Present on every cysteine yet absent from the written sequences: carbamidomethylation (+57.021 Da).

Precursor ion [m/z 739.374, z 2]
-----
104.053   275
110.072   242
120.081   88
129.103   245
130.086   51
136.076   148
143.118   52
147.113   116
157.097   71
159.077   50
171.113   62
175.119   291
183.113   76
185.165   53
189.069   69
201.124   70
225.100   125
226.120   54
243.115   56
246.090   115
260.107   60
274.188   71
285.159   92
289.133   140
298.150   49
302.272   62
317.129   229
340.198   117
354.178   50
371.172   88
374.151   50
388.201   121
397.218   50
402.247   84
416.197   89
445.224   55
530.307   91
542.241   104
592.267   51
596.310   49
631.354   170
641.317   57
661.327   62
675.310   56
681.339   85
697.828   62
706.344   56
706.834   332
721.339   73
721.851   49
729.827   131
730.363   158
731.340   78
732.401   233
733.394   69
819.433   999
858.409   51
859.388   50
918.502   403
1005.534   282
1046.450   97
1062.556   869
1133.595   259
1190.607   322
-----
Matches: {"VGMGAGSVSTTQQVR": "very high, 99%"}
Modifications: none; Calculated monoisotopic mass: 1476.7355 Da; Explained intensity: 61%; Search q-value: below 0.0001
Fragment ions:
  104.053 immonium M
  129.103 a2
  157.097 b2
  175.119 y1
  189.069 internal GM
  246.090 internal GMG
  260.107 internal MGA
  274.188 y2
  317.129 internal GMGA
  388.201 a5
  402.247 y3
  416.197 b5
  530.307 y4
  542.241 b7-H2O
  631.354 y5
  661.327 y13 2+
  732.401 y6
  819.433 y7
  918.502 y8
  1005.534 y9
  1062.556 y10
  1133.595 y11
  1190.607 y12

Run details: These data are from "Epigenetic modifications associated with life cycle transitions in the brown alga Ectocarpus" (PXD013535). This sample is of Ectocarpus siliculosus origin. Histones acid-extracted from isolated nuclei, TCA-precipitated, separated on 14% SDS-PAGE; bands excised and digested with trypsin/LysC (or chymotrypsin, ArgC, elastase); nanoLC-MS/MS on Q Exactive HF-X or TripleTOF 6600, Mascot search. Conditions of this sample: strain: Ec32; material: histones from isolated nuclei; extract: acid-extracted histones, SDS-PAGE gel band, protease digest. The digesting enzyme was trypsin. Fragmentation: HCD; instrument: Q Exactive HF-X.